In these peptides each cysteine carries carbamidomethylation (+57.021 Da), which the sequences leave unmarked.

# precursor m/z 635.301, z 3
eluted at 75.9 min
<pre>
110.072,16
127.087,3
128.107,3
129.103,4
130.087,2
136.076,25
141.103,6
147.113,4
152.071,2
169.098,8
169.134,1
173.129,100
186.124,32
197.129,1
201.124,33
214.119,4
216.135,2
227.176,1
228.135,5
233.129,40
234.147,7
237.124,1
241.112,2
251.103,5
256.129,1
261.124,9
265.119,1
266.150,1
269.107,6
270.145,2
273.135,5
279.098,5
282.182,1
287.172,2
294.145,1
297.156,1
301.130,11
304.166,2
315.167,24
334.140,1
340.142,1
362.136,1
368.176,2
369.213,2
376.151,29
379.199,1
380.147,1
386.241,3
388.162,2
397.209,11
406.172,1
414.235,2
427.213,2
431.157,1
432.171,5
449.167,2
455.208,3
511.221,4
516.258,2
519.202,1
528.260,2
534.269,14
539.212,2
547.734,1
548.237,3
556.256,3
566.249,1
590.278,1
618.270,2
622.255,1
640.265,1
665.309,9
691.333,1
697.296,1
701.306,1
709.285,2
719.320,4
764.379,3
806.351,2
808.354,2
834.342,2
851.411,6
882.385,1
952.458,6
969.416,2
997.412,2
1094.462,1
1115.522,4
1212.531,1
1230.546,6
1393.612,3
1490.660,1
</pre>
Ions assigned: y(1) = 147.113, y(2) = 234.147, y(3) = 397.209, y(4) = 534.269, y(5) = 665.309, y(6) = 764.379, y(7) = 851.411, y(9) = 1115.522, y(10) = 1230.546, y(11) = 1393.612, y(12) = 1490.660, b(2) = 201.124, b(3) = 315.167, b(4) = 414.235, y(1)-H2O = 129.103, y(1)-NH3 = 130.087, y(2)-H2O = 216.135, y(3)-H2O = 379.199, y(4)-H2O = 516.258, y(10)-H2O = 1212.531, b(3)-H2O = 297.156, a(2) = 173.129, a(3) = 287.172, a(4) = 386.241, internal VP-CO = 169.134, internal NV-CO = 186.124, internal VP = 197.129, internal NV = 214.119, internal LN = 228.135, internal PY-CO = 233.129, internal YT-CO = 237.124, internal MH-CO = 241.112, internal YS = 251.103, internal PY = 261.124, internal YT = 265.119, internal MH = 269.107, internal HY-CO = 273.135, internal YD = 279.098, internal HY = 301.130, internal DYT-H2O = 362.136, internal VMH = 368.176, internal PYD = 376.151, internal DYT = 380.147, internal HYS = 388.162, internal MHY = 432.171, internal SVMH = 455.208, internal MHYS = 519.202, internal PYDY = 539.212, internal PYDYT = 640.265, imm(H) = 110.072, imm(Y) = 136.076
Possible sequences:
1. SLNVPYDYTSVMHYSK | 99%
Formula: C86H126N20O27S
Cleavages seen: 13 of 15
Taxon: Mus musculus
Residues the ladder does not order: S1-L2, Y8-T9

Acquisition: Organism(s): Mus musculus. The sample: material: kidney. Protein digestion was performed with trypsin. Spectra from LTQ Orbitrap Velos.